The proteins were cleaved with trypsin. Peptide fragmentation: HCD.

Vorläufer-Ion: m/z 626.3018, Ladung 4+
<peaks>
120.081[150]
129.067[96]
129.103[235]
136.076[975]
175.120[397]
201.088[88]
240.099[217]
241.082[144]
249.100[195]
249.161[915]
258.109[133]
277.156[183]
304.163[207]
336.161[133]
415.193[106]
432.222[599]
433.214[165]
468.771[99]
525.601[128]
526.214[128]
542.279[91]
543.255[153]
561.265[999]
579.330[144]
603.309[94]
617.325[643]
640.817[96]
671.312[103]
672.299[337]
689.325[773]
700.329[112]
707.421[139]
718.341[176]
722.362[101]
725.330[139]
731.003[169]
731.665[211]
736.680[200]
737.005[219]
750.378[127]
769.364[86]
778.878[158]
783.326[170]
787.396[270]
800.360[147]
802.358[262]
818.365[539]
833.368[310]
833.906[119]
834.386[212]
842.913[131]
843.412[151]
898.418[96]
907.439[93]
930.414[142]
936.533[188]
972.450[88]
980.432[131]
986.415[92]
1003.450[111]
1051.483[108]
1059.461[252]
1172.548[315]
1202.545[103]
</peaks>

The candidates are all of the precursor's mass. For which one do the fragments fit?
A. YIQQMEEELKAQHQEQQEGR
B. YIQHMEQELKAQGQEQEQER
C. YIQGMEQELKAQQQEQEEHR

B
Matched b and y fragment ions: 2 for A, 19 for B and 2 for C.

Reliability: 0.99
Fragment matches: 136.076 (Imm-Y), 175.120 (y1), 240.099 (int EQ-H2O), 249.161 (a2), 258.109 (int EQ), 277.156 (b2), 304.163 (y2), 336.161 (y5-H2O++), 415.193 (y3-NH3), 432.222 (y3), 526.214 (int QHME), 542.279 (b4), 543.255 (y4-H2O), 561.265 (y4), 671.312 (y5-H2O), 672.299 (y5-NH3), 689.325 (y5), 722.362 (y12++), 750.378 (b12++), 778.878 (b13++), 800.360 (y6-H2O), 802.358 (b6), 818.365 (y6), 833.906 (b14-H2O++), 842.913 (b14++), 843.412 (b14++ iso1), 907.439 (b15++), 930.414 (b7), 972.450 (y16-NH3++), 986.415 (y8-NH3), 1003.450 (y8), 1059.461 (b8), 1172.548 (b9), 1202.545 (y10)